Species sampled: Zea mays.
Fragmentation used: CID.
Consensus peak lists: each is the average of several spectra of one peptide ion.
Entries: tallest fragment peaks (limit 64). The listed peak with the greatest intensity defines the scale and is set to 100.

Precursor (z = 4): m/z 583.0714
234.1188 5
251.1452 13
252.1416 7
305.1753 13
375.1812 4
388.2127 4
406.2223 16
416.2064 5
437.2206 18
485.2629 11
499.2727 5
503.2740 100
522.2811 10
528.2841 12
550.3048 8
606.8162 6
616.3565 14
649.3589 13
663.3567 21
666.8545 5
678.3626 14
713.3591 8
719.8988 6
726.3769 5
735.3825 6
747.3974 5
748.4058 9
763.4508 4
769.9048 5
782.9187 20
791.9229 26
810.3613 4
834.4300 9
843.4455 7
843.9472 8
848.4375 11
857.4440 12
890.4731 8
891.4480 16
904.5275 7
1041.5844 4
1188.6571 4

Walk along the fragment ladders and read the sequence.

The precursor at m/z 583.0714 with charge 4+ has a neutral mass of 2328.256 Da.

The y-ion series, read from the C-terminus, with a start of 19.018 (water plus a proton):
y(n) 305.1753: +286.1575 = a gap of unknown composition
y(n) 406.2223: +101.0470 = T
y(n) 503.2740: +97.0517 = P
y(n) 616.3565: +113.0825 = L/I
y(n) 747.3974: +131.0409 = M
y(n) 834.4300: +87.0326 = S
y(n) 891.4480: +57.0180 = G
Intact peptide (MH+) less the final y ion: 1437.82 = a gap of unknown composition

b series, N-terminal residue first, counted from a proton (1.007):
b2 251.1452: +250.1379 = a gap consistent with H + L/I
b3 437.2206: +186.0754 = W
b4 550.3048: +113.0842 = L/I
b5 678.3626: +128.0578 = Q
b7 904.5275: +226.1649 = a gap consistent with L/I + L/I
b8 1041.5844: +137.0569 = H
b9 1188.6571: +147.0727 = F

b 1188.6571 plus y 891.4480 differs from the neutral mass plus two protons by 250.17 = a gap of unknown composition

Sequence with mass gaps: [gap 250.1379]WLQ[gap 226.1649]HF[gap 250.17]GSMLPT[gap 286.1575]. Leu and Ile weigh the same, so both are written L.

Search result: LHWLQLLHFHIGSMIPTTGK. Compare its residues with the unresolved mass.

- LH: calculated 250.143, observed 250.1379
- LL: calculated 226.168, observed 226.1649
- HI: calculated 250.143, observed 250.17
- TGK: calculated 286.164, observed 286.1575
Total: 2328.257 Da calculated, 2328.256 Da from the precursor.

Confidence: 0.99
What each peak is:
y3 +TGK	305.18
y4 +T	406.22
y5 +P	503.27
y5++	252.14
y6 +I	616.36
y7 +M	747.40
y8 +S	834.43
y9 +G	891.45
y13++	713.36
y14++ +L	769.90
y16++ +QL	890.47
b2 +LH	251.15
b3 +W	437.22
b4 +L	550.30
b5 +Q	678.36
b7 +LL	904.53
b8 +H	1041.58
b9 +F	1188.66
b10++ +H	663.36
b11++ +I	719.90
b12++ +G	748.41
b12+++	499.27
b13++ +S	791.92
b13+++	528.28
b14++ +M	857.44
y4-H2O	388.21
y5-H2O	485.26
b13-H2O++	782.92
b14-H2O++	848.44